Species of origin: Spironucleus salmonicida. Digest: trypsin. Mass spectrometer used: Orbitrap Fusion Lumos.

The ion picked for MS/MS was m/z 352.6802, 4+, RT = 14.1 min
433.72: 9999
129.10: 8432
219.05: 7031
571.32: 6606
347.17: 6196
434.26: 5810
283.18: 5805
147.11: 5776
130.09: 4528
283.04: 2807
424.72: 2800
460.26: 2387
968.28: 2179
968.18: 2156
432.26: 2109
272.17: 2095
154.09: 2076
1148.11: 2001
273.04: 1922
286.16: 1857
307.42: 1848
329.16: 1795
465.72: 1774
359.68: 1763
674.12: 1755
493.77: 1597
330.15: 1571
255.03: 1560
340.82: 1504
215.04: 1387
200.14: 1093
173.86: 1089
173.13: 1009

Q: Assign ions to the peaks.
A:
147.11,y1
434.26,y4
571.32,y5
286.16,y5++
359.68,y6++
200.14,b2
347.17,b3
460.26,b4
129.10,y1-H2O
130.09,y1-NH3
465.72,y8-H2O++
283.18,b3-CH4SO
329.16,b3-H2O
330.15,b3-NH3
432.26,a4

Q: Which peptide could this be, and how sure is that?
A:
- KAM(ox)LETM(ox)HSSIK: 99%

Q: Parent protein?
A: Ribosomal protein S3a (SS50377_11119, V6M581), residues 165 to 176.

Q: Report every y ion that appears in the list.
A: y1, y4, y5 and y6.